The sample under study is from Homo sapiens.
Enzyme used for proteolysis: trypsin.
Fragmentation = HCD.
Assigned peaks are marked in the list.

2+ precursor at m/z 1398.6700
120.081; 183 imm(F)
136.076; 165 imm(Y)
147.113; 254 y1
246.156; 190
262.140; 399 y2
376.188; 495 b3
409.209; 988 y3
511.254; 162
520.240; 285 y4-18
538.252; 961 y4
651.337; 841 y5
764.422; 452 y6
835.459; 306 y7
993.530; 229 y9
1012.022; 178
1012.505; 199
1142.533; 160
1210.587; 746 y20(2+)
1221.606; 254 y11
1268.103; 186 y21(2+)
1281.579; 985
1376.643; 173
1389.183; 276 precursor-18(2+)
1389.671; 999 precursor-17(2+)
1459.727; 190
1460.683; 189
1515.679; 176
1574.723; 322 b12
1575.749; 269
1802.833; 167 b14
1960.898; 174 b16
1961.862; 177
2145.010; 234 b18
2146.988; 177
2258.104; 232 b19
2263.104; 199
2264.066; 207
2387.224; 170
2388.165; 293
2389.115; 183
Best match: LFDYFNQEVFRDNNGTALLEFDK picked at isotope +1 (prob. 0.90)
Mods: none; Monoisotopic mass: 2794.3239 Da; Share of listed intensity explained: 68%; Bonds covered: 11 of 22; Precursor neutral mass: 2795.325 Da (M+1 peak); Order not fixed by the main ion series: L1-F2, Y4-D12, G15-T16